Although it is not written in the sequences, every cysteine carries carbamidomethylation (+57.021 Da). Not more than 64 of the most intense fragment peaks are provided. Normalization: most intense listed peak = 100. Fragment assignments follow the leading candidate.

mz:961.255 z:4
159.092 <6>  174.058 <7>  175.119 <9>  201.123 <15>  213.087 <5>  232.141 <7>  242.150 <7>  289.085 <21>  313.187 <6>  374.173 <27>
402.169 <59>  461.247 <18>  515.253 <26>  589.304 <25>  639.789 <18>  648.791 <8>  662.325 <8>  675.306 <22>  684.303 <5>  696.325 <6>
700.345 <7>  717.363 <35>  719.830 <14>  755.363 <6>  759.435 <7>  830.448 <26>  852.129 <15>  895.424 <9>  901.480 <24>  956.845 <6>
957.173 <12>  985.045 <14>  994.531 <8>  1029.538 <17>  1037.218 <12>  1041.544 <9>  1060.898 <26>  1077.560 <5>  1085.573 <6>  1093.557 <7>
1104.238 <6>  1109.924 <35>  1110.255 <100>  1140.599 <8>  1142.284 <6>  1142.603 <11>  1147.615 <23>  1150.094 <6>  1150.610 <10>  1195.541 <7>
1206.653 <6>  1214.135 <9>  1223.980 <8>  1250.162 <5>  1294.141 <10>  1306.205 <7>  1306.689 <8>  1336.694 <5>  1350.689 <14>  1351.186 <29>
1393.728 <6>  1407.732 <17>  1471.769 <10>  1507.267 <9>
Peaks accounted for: 175.119 (y1) | 232.141 (y2) | 461.247 (y5) | 589.304 (y6) | 717.363 (y7) | 830.448 (y8) | 901.480 (y9) | 1029.538 (y10) | 985.045 (y19(2+)) | 852.129 (y24(3+)) | 956.845 (y27(3+)) | 994.531 (y28(3+)) | 1037.218 (y29(3+)) | 1060.898 (y30(3+)) | 1109.924 (y31(3+)) | 1147.615 (y32(3+)) | 174.058 (b1) | 289.085 (b2) | 402.169 (b3) | 515.253 (b4) | 662.325 (b5) | 1294.141 (b23(2+)) | 1350.689 (b24(2+)) | 374.173 (a3) | 242.150 (int. QI) | 313.187 (int. AQI) | 957.173 (y27(3+) 13C) | 1110.255 (y31(3+) 13C) | 1351.186 (b24(2+) 13C)
Top candidate: [+42.0106]-MDILFAQIQADLRSNDALRQSSALLQALQQSAAGR 99%
PTMs: acetylation on the N-terminus
Elemental formula: C163H273N51O54S
Calculated mass: 3840.9905 Da
Share of listed intensity explained: 67%
Bond coverage: 20 of 34
Neutral mass: 3840.991 Da

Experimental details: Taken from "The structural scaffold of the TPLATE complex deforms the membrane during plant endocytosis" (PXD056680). Organism: Arabidopsis thaliana. Purified TPLATE complex crosslinked with DSSO in solution, reduced, alkylated, Trypsin/LysC digested; nanoLC on 50 cm μPAC C18 column, Orbitrap Fusion Lumos data-dependent acquisition with stepped HCD. Proteolytic enzyme: trypsin.